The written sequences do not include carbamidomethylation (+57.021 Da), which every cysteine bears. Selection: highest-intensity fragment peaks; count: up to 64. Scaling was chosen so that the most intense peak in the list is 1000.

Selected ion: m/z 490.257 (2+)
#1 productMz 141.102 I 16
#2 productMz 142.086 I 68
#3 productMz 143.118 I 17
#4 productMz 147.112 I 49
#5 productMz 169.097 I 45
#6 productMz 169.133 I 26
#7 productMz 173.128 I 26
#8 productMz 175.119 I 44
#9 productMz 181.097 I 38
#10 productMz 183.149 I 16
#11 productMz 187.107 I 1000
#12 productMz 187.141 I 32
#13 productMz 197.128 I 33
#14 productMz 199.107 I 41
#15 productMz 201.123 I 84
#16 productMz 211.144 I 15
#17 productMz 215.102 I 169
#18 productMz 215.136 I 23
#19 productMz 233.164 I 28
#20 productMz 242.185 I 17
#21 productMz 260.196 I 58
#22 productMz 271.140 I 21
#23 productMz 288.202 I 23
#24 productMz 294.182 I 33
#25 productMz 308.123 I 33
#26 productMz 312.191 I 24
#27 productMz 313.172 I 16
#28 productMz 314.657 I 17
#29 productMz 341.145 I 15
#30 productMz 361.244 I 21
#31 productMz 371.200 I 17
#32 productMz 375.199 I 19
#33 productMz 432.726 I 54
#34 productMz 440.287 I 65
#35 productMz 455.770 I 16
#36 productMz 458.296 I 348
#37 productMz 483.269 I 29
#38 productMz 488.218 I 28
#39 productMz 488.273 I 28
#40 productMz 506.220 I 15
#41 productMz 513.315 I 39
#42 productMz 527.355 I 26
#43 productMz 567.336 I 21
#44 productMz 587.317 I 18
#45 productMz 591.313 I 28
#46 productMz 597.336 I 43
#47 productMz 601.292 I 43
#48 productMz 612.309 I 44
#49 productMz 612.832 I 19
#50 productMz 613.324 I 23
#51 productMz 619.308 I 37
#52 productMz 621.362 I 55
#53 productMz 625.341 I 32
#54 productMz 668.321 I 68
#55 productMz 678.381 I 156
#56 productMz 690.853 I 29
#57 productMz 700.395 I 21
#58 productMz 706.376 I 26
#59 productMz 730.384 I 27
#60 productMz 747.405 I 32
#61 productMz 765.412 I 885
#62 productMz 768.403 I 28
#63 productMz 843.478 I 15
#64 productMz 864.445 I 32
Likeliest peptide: DVSGYPTLK
Est. probability: 50%
Other contenders: DVSGYPTIK - 50%
The sequence fits with Ile and with Leu.
Fragment ions, assuming the first: {"y1": 147.112, "int PT-H2O": 181.097, "a2": 187.107, "int PT": 199.107, "b2": 215.102, "y2-H2O": 242.185, "y2": 260.196, "int PTL-H2O": 294.182, "int SGY": 308.123, "int PTL": 312.191, "b4-H2O": 341.145, "y3": 361.244, "y4-H2O": 440.287, "y4": 458.296, "y5": 621.362, "y6": 678.381, "y7-H2O": 747.405, "y7": 765.412}

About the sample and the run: The origin of the sample is Homo sapiens. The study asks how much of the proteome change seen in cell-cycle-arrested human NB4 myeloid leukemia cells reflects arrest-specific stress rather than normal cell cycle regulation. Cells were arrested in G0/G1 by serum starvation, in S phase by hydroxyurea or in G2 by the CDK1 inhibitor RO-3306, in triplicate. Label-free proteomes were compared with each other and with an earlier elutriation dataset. Conditions of this sample: strain: NB4; material: cells; medium: RPMI-1640; method: label-free nanoLC-MS/MS, Q Exactive, Top10 HCD. Fragmentation type: HCD.